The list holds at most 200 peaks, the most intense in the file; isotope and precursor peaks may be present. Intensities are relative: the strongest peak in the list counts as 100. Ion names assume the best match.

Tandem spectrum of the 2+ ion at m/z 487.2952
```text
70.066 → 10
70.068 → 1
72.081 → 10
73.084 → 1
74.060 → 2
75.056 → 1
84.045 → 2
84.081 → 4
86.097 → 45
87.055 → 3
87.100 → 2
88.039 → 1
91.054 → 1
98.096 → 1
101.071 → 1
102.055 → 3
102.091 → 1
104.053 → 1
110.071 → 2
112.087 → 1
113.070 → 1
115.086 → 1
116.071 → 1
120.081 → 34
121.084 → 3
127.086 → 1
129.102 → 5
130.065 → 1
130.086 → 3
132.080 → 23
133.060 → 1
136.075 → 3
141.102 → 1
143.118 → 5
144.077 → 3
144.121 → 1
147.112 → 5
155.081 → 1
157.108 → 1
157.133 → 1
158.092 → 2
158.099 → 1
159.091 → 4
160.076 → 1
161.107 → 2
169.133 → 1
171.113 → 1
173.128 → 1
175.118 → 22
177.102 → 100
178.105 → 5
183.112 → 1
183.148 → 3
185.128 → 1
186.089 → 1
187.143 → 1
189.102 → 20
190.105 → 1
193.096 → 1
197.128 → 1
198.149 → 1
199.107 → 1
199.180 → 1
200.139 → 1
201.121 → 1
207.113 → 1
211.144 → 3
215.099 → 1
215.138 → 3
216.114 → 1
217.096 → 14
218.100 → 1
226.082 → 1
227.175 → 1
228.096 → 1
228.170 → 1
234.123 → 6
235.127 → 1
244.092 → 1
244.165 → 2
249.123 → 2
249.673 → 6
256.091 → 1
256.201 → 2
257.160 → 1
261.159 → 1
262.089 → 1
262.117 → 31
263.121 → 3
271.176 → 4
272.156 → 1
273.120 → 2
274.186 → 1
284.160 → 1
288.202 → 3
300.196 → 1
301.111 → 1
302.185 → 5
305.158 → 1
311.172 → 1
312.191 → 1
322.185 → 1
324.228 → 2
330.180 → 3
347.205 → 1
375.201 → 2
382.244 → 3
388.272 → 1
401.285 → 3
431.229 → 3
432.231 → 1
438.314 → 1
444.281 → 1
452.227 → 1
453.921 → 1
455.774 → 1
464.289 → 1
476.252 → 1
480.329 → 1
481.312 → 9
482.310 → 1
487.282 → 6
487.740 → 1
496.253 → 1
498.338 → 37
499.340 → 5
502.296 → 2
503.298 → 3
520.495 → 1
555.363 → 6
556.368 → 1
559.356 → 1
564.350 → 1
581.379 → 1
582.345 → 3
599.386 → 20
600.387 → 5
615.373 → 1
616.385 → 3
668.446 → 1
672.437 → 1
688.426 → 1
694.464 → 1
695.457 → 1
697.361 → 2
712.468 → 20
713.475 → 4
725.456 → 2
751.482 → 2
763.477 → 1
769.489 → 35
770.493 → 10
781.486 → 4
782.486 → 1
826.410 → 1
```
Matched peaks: 175.118 y1 +R, 288.202 y2 +L, 401.285 y3 +L, 498.338 y4 +P, 249.673 y4++, 599.386 y5 +T, 300.196 y5++, 712.468 y6 +L, 769.489 y7 +G, 262.117 b2 +[Carbamidomethyl]-FG, 375.201 b3 +L, 476.252 b4 +T, 157.108 y1-H2O, 158.092 y1-NH3, 271.176 y2-NH3, 480.329 y4-H2O, 481.312 y4-NH3, 581.379 y5-H2O, 694.464 y6-H2O, 751.482 y7-H2O, 177.102 a1, 234.123 a2, 347.205 a3, 143.118 int. GL-CO, 171.113 int. GL, 183.148 int. PL-CO, 187.143 int. LT-CO, 197.128 int. LT-H2O, 199.107 int. TP, 199.180 int. LL-CO, 211.144 int. PL, 215.138 int. LT, 227.175 int. LL, 312.191 int. LTP, 324.228 int. PLL, 70.066 imm P, 74.060 imm T, 86.097 imm L/I, 112.087 imm R-NH3, 120.081 imm F, 87.100 imm L/I isotope, 121.084 imm F isotope, 144.121 int. GL-CO isotope, 178.105 a1 isotope, 235.127 a2 isotope, 263.121 b2 isotope, 499.340 y4 isotope, 600.387 y5 isotope, 713.475 y6 isotope, 770.493 y7 isotope
Likeliest peptide: [Carbamidomethyl]-FGLTPLLR (confidence 85%)
Modifications: carbamidomethylation on the N-terminus
Formula: C46H76N12O11
Calculated mass: 972.5757 Da
Error: +0.2 ppm
Share of listed intensity explained: 68%
Cleavages seen: 7 of 7
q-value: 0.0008
Organism: Phaeodactylum tricornutum
Observed mass: 972.576 Da

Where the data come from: This sample is of Phaeodactylum tricornutum origin. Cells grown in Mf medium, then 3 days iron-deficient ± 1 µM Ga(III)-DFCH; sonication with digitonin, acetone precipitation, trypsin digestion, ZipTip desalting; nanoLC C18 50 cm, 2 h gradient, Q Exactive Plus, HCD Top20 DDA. Digested with trypsin. Which instrument? Q Exactive Plus.